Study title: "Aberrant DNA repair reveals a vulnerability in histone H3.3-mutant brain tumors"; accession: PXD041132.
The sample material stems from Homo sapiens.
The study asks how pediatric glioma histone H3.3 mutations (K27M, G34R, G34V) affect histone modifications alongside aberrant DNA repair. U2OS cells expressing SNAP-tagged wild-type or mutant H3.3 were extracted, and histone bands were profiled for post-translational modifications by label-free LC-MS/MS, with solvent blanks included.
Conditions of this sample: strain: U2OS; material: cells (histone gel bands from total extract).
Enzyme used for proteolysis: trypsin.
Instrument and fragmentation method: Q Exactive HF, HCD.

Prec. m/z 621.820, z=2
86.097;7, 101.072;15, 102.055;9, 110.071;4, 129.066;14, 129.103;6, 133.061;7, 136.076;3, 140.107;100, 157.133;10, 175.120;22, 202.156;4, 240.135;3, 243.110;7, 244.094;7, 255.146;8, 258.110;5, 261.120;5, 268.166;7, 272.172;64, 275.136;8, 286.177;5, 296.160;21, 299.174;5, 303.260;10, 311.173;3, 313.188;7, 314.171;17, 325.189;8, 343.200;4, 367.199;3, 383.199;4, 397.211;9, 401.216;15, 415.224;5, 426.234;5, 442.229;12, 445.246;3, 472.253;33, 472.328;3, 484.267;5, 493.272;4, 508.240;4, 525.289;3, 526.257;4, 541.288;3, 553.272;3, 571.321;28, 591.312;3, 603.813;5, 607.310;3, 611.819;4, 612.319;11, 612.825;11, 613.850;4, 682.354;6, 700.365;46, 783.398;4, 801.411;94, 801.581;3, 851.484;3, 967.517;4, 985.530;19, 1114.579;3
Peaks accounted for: 175.120: y1+, 272.172: y2+, 401.216: y3+, 472.253: y4+, 571.321: y5+, 700.365: y6+, 801.411: y7+, 985.530: y8+, 493.272: y8++, 1114.579: y9+, 129.066: b2+, 258.110: b3+, 442.229: b4+, 255.146: y2-NH3+, 682.354: y6-H2O+, 783.398: y7-H2O+, 967.517: y8-H2O+, 484.267: y8-H2O++, 526.257: b5-NH3+, 101.072: a2+, 268.166: K(prop)T-H2O internal, 286.177: K(prop)T internal, 296.160: EK(prop)-H2O internal, 314.171: EK(prop) internal, 397.211: VAEP internal, 102.055: E immonium
Rank 1: GAEK(prop)TEVAEPR
Probability: 90%
Mods: propionylation on K4; Formula: C52H87N15O20; Explained intensity: 62%; Observed mass: 1241.625 Da